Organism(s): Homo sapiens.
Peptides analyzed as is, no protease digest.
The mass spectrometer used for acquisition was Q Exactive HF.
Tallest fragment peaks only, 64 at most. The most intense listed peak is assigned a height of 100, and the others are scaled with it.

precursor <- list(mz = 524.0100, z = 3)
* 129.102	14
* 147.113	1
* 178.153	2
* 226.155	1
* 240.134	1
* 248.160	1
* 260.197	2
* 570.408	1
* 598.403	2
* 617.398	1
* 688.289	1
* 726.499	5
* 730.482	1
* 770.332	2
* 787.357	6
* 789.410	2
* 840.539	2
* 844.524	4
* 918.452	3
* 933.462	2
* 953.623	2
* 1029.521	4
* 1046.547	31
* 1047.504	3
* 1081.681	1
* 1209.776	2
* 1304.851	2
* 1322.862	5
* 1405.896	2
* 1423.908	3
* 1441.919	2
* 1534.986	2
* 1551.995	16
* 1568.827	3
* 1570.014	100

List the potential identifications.
RLKSIKNIQKITK
Confidence: almost certain, 99%
Could also be: none found

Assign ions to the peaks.
y1 = 147.11, y2 = 248.16, y5 = 617.40, y6 = 730.48, y7 = 844.52, b5 = 598.40, b6 = 726.50, b7 = 840.54, b8 = 953.62, b9 = 1081.68, b10 = 1209.78, b11 = 1322.86, b12 = 1423.91, y1-H2O = 129.10, b11-H2O = 1304.85, b12-H2O = 1405.90, a5 = 570.41, p = 1570.01